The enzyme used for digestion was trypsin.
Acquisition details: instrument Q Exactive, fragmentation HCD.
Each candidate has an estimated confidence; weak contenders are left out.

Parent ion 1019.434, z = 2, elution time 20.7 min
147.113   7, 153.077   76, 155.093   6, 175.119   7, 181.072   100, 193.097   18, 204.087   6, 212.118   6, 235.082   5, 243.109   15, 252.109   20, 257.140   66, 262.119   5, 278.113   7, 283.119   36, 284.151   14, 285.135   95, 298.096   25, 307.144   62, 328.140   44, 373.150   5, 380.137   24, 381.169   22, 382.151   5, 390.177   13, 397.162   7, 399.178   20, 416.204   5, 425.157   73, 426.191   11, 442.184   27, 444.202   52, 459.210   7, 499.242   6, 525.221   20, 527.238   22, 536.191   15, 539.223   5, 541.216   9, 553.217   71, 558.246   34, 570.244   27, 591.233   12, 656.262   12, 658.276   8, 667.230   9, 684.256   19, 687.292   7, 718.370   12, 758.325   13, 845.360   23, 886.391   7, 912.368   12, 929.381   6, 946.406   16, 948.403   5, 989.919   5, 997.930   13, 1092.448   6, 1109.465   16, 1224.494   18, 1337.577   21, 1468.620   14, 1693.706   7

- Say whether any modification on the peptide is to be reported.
  Yes, the following: carbamylation on the N-terminus and carbamidomethylation on C15.

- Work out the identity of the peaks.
  147.113 (y1) | 153.077 (a1) | 181.072 (b1) | 243.109 (int NQ) | 252.109 (int NH) | 262.119 (int FN) | 298.096 (int HC[Carbamidomethyl]) | 307.144 (y2) | 328.140 (b2) | 390.177 (int FNQ) | 425.157 (b3-17) | 426.191 (y3-18) | 442.184 (b3) | 444.202 (y3) | 541.216 (y4-17) | 553.217 (b4-17) | 558.246 (y4) | 570.244 (b4) | 684.256 (b5-17) | 687.292 (y5) | 758.325 (y6) | 845.360 (y7) | 912.368 (b7-17) | 946.406 (y8) | 1092.448 (b8) | 1109.465 (y9) | 1224.494 (y10) | 1337.577 (y11) | 1468.620 (y12) | 1693.706 (y14-17)

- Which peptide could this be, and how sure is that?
  [Carbamyl]-HFNQMLDYTSAENHC[Carbamidomethyl]K (90%)

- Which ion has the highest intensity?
  m/z 181.072 corresponds to b1, i.e. the first residue (H), charge 1+.

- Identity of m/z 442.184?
  The annotation at m/z 442.184 is b3, which stands for the first 3 residues (HFN), charge 1+.

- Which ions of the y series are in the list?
  y1, y2, y3, y4, y5, y6, y7, y8, y9, y10, y11 and y12.

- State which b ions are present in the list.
  b1, b2, b3, b4 and b8.